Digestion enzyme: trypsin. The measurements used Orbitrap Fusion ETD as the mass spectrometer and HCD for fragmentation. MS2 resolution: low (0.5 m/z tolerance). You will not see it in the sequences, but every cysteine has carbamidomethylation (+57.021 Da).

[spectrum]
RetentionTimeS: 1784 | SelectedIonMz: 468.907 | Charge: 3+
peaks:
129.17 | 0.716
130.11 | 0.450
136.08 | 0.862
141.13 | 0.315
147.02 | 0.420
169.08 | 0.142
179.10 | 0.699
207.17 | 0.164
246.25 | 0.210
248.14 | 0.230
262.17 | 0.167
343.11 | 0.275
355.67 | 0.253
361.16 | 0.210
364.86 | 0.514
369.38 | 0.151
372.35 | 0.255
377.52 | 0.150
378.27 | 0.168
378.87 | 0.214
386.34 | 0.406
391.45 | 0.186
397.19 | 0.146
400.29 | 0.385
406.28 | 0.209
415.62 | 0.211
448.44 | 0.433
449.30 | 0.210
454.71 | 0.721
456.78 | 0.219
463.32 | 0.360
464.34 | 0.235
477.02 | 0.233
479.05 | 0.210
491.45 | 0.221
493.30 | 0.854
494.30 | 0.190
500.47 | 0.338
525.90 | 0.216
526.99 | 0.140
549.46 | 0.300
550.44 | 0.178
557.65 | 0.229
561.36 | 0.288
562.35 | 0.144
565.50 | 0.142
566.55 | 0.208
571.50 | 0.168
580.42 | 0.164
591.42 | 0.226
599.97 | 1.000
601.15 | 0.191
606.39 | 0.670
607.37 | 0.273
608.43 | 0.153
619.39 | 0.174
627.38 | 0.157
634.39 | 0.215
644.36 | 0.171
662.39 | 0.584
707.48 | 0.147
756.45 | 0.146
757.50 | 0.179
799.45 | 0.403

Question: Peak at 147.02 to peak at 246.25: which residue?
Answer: The observed gap, 99.23, agrees with the residue mass of valine (V), 99.07.

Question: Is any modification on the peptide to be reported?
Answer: Affirmative: carbamylation on the N-terminus.

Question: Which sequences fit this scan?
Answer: (+43.01)-YTRPTHLSCVK
Probability: 0.90

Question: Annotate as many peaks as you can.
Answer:
* 129.17 = y1-H2O+
* 136.08 = imm Y
* 147.02 = y1+
* 179.10 = a1+
* 207.17 = b1+
* 246.25 = y2+
* 372.35 = y6++
* 400.29 = b6++
* 406.28 = y3+
* 456.78 = b7++
* 463.32 = parent-H2O+++
* 491.45 = b8-H2O++
* 493.30 = y4+
* 494.30 = y4+ 13C
* 500.47 = b8++
* 549.46 = y9++
* 561.36 = b4+
* 562.35 = b4+ 13C
* 571.50 = b9-H2O++
* 580.42 = b9++
* 599.97 = y10++
* 606.39 = y5+
* 607.37 = y5+ 13C
* 644.36 = b5-H2O+
* 662.39 = b5+
* 799.45 = b6+